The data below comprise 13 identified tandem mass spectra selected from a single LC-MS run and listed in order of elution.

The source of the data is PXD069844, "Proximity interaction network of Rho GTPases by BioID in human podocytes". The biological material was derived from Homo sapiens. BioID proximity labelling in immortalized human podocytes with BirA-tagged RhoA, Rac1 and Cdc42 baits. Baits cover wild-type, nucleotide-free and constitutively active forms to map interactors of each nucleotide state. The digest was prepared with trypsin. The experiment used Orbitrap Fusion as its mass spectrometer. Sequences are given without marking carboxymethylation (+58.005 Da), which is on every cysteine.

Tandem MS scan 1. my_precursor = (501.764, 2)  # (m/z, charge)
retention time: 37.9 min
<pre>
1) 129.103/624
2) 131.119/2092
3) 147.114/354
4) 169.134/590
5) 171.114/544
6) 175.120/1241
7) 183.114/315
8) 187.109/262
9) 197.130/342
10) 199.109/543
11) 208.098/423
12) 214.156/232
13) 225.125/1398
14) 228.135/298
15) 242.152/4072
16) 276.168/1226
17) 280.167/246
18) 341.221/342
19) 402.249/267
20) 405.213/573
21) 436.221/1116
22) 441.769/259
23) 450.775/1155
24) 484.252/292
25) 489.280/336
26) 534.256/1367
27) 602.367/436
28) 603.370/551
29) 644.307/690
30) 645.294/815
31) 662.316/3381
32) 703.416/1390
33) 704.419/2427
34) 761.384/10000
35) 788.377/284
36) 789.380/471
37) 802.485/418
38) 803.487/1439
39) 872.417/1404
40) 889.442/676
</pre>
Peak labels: 175.120: y1, 276.168: y2, 405.213: y3, 534.256: y4, 662.316: y5, 761.384: y6, 889.442: y7, 242.152: b2, 341.221: b3, 644.307: y5-H2O, 645.294: y5-NH3, 872.417: y7-NH3, 436.221: y7-H2O 2+, 225.125: b2-NH3, 214.156: a2, 228.135: internal-QV
Assignment: LQVQEETR (firm)
Cleavages seen: 7 of 7

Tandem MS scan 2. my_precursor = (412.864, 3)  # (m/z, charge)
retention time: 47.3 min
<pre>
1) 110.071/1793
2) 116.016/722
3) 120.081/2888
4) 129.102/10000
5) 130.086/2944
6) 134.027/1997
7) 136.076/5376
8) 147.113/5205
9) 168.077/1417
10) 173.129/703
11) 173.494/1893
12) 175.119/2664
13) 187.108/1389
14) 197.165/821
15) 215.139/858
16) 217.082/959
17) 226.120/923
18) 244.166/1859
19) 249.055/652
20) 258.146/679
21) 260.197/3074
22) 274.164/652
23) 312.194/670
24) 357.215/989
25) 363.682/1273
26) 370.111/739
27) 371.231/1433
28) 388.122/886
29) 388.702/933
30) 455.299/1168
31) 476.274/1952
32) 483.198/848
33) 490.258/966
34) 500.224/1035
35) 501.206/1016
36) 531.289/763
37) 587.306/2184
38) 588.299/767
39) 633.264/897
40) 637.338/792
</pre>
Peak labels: 147.113: y1, 260.197: y2, 476.274: y4, 633.264: b5, 129.102: y1-H2O, 130.086: y1-NH3, 371.231: y3-H2O, 587.306: y5-NH3, 388.122: b3-NH3, 500.224: b4-H2O, 501.206: b4-NH3, 134.027: a1, 249.055: a2, 357.215: internal-DKL
Assignment: CDKLDQSEIK (good)
Cleavages seen: 4 of 9

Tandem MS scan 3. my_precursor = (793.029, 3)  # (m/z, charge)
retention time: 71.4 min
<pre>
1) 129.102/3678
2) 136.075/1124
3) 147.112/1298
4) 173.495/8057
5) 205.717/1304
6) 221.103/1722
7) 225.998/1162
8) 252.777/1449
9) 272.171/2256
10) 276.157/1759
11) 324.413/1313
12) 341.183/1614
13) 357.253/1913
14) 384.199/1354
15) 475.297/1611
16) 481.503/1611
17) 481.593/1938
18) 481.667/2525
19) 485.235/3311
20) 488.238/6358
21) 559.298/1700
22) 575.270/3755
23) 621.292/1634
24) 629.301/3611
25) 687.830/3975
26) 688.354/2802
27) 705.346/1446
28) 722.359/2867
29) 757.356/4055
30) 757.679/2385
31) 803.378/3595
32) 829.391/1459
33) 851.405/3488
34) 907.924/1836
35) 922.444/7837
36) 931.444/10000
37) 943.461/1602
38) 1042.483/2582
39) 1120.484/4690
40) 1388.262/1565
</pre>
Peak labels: 147.112: y1, 276.157: y2, 488.238: y4, 575.270: y5, 688.354: y6, 803.378: y7, 931.444: y9, 629.301: y12 2+, 1120.484: b10, 129.102: y1-H2O, 1042.483: y10-NH3
Assignment: LKETCVSGEDPTQGADLSPDEK (good)
Cleavages seen: 8 of 21

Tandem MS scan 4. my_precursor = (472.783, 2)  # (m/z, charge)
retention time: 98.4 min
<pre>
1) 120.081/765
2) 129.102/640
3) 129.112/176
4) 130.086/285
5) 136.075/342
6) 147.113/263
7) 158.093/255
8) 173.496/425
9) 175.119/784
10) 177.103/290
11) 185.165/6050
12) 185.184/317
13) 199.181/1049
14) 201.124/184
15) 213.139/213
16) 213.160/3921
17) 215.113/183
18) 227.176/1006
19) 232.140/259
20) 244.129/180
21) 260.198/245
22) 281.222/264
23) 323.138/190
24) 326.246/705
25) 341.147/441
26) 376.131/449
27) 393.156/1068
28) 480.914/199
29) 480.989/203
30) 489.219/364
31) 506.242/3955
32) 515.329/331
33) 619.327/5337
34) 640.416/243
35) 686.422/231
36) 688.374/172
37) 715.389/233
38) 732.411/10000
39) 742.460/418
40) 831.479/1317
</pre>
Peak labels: 175.119: y1, 232.140: y2, 393.156: y3, 506.242: y4, 619.327: y5, 732.411: y6, 831.479: y7, 213.160: b2, 326.246: b3, 158.093: y1-NH3, 215.113: y2-NH3, 376.131: y3-NH3, 489.219: y4-NH3, 715.389: y6-NH3, 185.165: a2, 199.181: internal-IL-CO, 227.176: internal-IL
Assignment: IVILLCGR (firm)
Cleavages seen: 7 of 7

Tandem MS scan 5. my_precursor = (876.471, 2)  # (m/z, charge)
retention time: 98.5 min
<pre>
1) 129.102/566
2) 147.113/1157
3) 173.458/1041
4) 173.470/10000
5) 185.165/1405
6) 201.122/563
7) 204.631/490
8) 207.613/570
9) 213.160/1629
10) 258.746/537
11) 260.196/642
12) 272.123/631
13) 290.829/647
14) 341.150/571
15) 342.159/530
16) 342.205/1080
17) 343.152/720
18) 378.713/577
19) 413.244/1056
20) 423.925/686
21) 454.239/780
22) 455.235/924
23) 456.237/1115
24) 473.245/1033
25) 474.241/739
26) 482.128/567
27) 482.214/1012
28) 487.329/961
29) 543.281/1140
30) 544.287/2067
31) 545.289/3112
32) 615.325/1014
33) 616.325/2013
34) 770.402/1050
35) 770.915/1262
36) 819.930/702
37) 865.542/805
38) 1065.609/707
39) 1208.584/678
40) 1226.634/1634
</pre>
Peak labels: 147.113: y1, 260.196: y2, 487.329: y4, 865.542: y7, 1065.609: y9, 1226.634: y10, 770.402: y13 2+, 819.930: y14 2+, 213.160: b2, 342.205: b3, 413.244: b4, 129.102: y1-H2O, 185.165: a2
Assignment: LVEALCAEHQINLIK (firm)
Cleavages seen: 10 of 14

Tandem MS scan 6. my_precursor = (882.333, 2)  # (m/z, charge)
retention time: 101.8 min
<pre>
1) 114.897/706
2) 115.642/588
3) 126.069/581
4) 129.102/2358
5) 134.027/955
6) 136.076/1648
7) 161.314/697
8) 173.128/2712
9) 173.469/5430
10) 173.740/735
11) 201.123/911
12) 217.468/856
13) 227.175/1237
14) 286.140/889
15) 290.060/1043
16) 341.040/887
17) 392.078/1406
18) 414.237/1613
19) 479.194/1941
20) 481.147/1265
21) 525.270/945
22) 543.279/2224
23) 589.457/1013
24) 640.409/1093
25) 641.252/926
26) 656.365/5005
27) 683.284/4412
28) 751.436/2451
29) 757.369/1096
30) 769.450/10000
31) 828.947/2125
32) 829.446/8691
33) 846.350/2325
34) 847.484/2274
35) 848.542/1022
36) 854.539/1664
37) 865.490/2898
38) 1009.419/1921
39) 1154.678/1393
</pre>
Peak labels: 479.194: y4, 683.284: y6, 846.350: y7, 1009.419: y8, 201.123: b2, 129.102: y1-H2O, 173.128: a2, 136.076: immonium Y
Assignment: VTCDDYYYGFGCNK (good)
Cleavages seen: 5 of 13

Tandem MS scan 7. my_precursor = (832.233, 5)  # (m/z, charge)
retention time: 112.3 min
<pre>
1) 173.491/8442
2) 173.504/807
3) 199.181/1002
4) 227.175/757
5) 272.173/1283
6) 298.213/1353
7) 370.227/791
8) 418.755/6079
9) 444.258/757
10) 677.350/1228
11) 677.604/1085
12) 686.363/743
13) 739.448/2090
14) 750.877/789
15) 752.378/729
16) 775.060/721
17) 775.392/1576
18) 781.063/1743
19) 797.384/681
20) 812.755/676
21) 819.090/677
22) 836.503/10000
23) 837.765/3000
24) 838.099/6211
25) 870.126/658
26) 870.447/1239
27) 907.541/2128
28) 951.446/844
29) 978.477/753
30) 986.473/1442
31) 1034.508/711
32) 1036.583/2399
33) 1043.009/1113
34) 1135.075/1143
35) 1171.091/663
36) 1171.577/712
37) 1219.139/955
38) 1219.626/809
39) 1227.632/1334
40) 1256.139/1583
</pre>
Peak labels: 272.173: y2, 444.258: y4, 739.448: y7, 370.227: y7 2+, 836.503: y8, 418.755: y8 2+, 907.541: y9, 1036.583: y10, 1171.091: b20 2+, 781.063: b20 3+, 1227.632: b21 2+, 1256.139: b22 2+, 837.765: b22 3+, 677.350: b12-NH3 2+, 838.099: b22 3+ isotope
Assignment: RTGKPLSPEEQFEQQTVHFTIGPPETSVEAPPVVTAPR (good)
Cleavages seen: 9 of 37

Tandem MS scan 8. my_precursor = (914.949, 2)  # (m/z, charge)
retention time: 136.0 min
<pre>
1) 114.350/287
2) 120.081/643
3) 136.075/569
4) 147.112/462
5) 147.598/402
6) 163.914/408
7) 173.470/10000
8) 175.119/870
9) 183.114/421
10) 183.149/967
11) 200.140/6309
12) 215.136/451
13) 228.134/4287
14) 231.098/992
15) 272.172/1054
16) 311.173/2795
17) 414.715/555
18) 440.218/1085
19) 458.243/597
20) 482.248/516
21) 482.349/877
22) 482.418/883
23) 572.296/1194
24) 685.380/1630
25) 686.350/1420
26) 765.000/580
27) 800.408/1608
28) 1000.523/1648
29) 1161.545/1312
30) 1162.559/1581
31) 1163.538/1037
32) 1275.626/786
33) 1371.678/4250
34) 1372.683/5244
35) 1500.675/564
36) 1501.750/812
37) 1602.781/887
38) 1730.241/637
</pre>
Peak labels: 175.119: y1, 272.172: y2, 572.296: y4, 685.380: y5, 800.408: y6, 1000.523: y8, 1161.545: y9, 1371.678: y11, 228.134: b2, 311.173: b3-H2O, 440.218: b4-H2O, 200.140: a2, 231.098: internal-TE, 1372.683: y11 isotope
Assignment: NITEPLCSLDINWPR (firm)
Cleavages seen: 9 of 14

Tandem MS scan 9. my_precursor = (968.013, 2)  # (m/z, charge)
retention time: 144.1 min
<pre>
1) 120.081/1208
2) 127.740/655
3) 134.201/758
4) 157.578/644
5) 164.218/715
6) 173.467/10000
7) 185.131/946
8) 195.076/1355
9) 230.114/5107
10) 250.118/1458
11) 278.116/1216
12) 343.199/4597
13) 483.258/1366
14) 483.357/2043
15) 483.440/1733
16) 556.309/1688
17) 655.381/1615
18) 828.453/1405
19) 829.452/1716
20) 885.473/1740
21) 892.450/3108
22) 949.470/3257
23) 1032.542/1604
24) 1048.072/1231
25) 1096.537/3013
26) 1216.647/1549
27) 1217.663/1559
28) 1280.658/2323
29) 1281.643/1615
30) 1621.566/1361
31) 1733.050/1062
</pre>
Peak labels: 892.450: y7, 949.470: y8, 1096.537: y9, 1280.658: y11, 230.114: b2, 343.199: b3, 556.309: b5, 655.381: b6, 885.473: y8-CH4SO, 1032.542: y9-CH4SO, 185.131: internal-AI, 120.081: immonium F
Assignment: TQLVNVAIFGPPWM[+15.9949]AFK (good)
Cleavages seen: 7 of 16

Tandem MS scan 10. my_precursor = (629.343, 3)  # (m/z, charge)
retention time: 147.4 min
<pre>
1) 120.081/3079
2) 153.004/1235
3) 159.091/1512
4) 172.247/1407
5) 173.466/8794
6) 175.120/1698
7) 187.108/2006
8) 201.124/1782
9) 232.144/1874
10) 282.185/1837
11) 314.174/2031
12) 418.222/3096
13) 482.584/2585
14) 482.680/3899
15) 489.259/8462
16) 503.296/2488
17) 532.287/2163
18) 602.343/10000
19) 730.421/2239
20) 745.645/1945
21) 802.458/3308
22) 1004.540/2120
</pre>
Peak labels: 175.120: y1, 232.144: y2, 418.222: y3, 489.259: y4, 602.343: y5, 802.458: y7, 187.108: b2, 282.185: b3-H2O, 201.124: internal-SI, 314.174: internal-IAE, 159.091: immonium W
Assignment: VSIAELAQASNSLIAWGR (good)
Cleavages seen: 7 of 17

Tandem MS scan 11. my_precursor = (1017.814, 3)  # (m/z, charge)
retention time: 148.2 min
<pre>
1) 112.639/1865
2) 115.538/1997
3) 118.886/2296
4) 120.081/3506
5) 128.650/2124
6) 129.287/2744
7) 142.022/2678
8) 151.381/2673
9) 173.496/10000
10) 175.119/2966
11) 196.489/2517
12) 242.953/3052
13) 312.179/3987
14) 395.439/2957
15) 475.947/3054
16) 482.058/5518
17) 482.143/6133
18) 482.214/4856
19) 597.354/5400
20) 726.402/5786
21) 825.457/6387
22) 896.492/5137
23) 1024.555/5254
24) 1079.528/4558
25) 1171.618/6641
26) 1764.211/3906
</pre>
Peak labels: 175.119: y1, 312.179: y2, 597.354: y5, 726.402: y6, 825.457: y7, 896.492: y8, 1024.555: y9, 1171.618: y10, 120.081: immonium F
Assignment: CPSGPGTFTFQTAQGNDIFQAVETAIHR (good)
Cleavages seen: 8 of 27

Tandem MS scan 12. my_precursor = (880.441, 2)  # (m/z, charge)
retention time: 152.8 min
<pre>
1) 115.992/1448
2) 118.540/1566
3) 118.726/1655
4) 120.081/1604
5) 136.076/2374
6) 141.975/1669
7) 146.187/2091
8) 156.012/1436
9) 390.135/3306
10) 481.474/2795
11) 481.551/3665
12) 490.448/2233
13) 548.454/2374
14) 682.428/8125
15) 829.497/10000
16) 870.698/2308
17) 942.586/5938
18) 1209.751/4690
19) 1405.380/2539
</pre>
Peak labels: 682.428: y6, 829.497: y7, 942.586: y8, 1209.751: y11, 390.135: b3, 120.081: immonium F
Assignment: LCDCPGLIFPSLLPR (good)
Cleavages seen: 5 of 14

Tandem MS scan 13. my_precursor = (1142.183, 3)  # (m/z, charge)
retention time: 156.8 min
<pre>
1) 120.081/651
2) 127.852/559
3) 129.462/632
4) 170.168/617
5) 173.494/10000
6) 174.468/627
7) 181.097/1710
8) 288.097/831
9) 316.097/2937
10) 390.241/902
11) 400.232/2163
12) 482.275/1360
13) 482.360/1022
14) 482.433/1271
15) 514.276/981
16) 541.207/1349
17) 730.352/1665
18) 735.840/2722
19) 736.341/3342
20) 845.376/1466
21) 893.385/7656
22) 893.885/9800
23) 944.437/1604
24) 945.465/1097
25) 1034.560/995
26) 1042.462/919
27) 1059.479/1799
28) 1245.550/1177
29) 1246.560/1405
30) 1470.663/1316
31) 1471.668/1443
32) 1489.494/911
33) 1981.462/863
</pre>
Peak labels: 400.232: y3, 514.276: y4, 730.352: y6, 845.376: y7, 944.437: y8, 1059.479: y9, 1245.550: y10, 1470.663: y13, 735.840: y13 2+, 893.385: y16 2+, 390.241: b3, 1034.560: b9, 1042.462: y9-NH3, 316.097: internal-PGC, 541.207: internal-PGCPGA, 120.081: immonium F, 736.341: y13 2+ isotope, 893.885: y16 2+ isotope, 1246.560: y10 isotope, 1471.668: y13 isotope
Assignment: ILYLDSSEICFPTVPGCPGAWDVDSENPQR (good)
Cleavages seen: 11 of 29